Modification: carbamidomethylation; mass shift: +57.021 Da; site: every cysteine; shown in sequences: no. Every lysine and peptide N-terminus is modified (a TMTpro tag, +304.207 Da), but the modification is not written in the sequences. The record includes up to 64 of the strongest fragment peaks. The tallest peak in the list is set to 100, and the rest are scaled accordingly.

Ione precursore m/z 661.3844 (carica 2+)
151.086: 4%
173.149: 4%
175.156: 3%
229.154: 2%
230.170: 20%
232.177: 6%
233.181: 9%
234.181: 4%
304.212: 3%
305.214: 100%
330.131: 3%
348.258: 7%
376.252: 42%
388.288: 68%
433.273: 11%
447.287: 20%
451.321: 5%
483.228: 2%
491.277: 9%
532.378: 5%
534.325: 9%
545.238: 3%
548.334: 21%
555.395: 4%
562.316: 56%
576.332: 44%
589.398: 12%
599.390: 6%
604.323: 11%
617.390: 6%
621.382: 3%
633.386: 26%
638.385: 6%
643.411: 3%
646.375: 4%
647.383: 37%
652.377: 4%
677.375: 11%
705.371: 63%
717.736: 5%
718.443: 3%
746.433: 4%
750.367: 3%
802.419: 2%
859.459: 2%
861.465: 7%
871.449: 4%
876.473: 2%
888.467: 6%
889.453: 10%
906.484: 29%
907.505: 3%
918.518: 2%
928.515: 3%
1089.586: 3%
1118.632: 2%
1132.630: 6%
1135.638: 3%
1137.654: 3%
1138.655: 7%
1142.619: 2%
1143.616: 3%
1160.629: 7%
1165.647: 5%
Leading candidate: AAEEPS[Dehydrated]K
Posterior probability: 0.90
Mods: dehydration on S6
Calculated mass: 1320.7535 Da
Intensity explained: 44%
From protein: Myristoylated alanine-rich C-kinase substrate (MARCKS, P29966)
Location: 257-263
Observed mass: 1320.754 Da
Order not fixed by the main ion series: none
Peak labels: 305.214 = tag ion | 330.131 = int(AEE) | 348.258 = a1 | 376.252 = b1 | 447.287 = b2 | 451.321 = y1 | 548.334 = a3 | 576.332 = b3 | 599.390 = y3-H2O | 617.390 = y3 | 652.377 = p-H2O++ | 677.375 = a4 | 705.371 = b4 | 746.433 = y4 | 802.419 = b5 | 871.449 = b6 | 928.515 = y6-H2O

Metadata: The sample comes from Homo sapiens. Protease for the digest: trypsin. MS instrument: Orbitrap Astral | fragmentation: HCD.